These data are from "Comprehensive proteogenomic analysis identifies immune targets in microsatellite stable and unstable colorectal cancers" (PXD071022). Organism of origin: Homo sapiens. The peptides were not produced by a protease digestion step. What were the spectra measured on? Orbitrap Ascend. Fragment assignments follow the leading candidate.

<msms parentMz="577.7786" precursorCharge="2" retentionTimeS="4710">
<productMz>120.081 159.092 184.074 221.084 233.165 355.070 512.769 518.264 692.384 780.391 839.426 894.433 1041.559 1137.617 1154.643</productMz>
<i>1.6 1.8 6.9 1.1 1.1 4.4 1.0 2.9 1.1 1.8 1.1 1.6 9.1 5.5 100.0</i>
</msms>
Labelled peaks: 839.426 -> y8; 692.384 -> y7-18; 159.092 -> imm W
Match: WEEAAHDLAL 60%